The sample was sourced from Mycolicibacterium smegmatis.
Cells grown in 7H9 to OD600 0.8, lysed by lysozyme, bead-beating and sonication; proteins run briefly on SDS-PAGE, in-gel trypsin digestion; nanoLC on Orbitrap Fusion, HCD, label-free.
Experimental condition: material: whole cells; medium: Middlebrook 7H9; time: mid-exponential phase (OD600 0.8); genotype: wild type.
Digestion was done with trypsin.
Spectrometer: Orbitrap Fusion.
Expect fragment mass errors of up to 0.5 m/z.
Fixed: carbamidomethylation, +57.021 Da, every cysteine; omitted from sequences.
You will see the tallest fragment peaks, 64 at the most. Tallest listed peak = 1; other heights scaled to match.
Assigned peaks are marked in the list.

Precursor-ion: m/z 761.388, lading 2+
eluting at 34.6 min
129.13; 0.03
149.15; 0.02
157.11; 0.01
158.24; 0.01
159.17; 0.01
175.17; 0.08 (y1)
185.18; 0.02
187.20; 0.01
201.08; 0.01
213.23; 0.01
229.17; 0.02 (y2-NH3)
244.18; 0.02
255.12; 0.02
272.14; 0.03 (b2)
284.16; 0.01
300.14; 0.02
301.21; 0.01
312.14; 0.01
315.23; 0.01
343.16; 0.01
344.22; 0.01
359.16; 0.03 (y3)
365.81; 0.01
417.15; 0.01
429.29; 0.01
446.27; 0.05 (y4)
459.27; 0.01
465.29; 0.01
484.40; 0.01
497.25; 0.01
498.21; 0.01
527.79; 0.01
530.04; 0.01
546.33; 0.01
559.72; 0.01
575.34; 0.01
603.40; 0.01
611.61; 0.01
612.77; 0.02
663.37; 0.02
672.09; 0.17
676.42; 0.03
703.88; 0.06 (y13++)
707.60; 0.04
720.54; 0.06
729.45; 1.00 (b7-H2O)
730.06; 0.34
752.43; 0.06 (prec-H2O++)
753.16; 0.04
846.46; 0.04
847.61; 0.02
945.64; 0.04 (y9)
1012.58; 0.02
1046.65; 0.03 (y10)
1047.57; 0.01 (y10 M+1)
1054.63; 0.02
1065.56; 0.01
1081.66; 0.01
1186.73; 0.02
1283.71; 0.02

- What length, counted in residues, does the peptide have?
  It contains 14 residues.

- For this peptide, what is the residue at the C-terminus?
  Arginine [R].

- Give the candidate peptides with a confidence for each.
  DRGM(+15.99)TVAVTESLAR [0.99]

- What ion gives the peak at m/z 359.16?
  m/z 359.16: y3, the last 3 residues (LAR), charge 1+.